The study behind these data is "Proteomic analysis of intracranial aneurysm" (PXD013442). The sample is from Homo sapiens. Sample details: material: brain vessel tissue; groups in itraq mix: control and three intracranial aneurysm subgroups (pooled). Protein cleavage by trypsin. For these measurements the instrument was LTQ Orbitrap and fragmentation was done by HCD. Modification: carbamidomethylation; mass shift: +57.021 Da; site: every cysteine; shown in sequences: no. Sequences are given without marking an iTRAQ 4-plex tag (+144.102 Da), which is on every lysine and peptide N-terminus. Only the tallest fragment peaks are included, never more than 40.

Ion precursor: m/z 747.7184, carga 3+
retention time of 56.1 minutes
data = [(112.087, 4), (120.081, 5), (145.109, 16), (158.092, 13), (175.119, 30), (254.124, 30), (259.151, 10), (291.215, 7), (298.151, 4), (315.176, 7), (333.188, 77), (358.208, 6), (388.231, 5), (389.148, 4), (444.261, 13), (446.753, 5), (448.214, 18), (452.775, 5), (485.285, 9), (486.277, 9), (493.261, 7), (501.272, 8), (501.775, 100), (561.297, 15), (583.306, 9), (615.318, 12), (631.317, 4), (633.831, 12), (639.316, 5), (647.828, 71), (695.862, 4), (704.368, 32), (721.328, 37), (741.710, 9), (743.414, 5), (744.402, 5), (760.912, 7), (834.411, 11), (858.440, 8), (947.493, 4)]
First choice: NLNEKDYELLCLDGTR
ID confidence: 0.99
Modifications: only the fixed ones; Intensity explained: 83%; Backbone bonds with an ion: 13 of 15; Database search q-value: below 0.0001; Species: Homo sapiens; Residues the ladder does not order: L2-N3, G14-T15
Assigned peaks: imm. R-NH3 112.087 | tag ion 145.109 | y1-NH3+ 158.092 | y1+ 175.119 | b1+ 259.151 | y3-H2O+ 315.176 | y3+ 333.188 | int. KD 388.231 | int. CLD 389.148 | b5++ 444.261 | y4+ 448.214 | b3+ 486.277 | b6-NH3++ 493.261 | b6++ 501.775 | y5+ 561.297 | b7++ 583.306 | b4+ 615.318 | int. NEKD 631.317 | b8-NH3++ 639.316 | b8++ 647.828 | b9-NH3++ 695.862 | b9++ 704.368 | y6+ 721.328 | prec-H2O+++ 741.710 | b10++ 760.912 | y7+ 834.411 | y8+ 947.493